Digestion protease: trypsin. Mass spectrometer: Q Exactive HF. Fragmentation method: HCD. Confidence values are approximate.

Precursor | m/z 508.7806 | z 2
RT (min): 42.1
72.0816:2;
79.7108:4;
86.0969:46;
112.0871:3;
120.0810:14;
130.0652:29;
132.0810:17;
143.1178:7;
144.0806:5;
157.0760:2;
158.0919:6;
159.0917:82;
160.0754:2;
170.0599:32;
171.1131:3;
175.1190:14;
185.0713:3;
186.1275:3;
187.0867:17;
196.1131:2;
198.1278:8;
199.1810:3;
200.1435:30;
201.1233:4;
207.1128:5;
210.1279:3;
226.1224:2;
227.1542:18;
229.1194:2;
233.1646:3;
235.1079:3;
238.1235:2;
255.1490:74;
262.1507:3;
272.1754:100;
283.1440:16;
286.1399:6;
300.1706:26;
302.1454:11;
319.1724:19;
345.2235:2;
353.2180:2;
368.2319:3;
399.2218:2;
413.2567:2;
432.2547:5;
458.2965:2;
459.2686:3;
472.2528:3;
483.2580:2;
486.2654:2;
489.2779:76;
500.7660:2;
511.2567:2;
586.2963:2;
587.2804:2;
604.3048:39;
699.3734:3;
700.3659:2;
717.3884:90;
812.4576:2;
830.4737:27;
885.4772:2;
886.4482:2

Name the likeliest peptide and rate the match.
WLLDGIGSR (99%)

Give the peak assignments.
a2 (272.1754), y7 (717.3884), Imm-W (159.0917), y5 (489.2779), Imm-L/I (86.0969), y6 (604.3048), y8 (830.4737), b2 (300.1706), y3 (319.1724), y1 (175.1190), y3-NH3 (302.1454), GI-CO internal (143.1178), LDG internal (286.1399), y1-NH3 (158.0919), y4 (432.2547), LD-CO internal (201.1233), y5-NH3 (472.2528), Imm-R-NH3 (112.0871), y2 (262.1507), GI internal (171.1131), y7-H2O (699.3734), y6-NH3 (587.2804), b3 (413.2567), LD internal (229.1194), y7-NH3 (700.3659), y8-H2O (812.4576), y6-H2O (586.2963), LLDG internal (399.2218)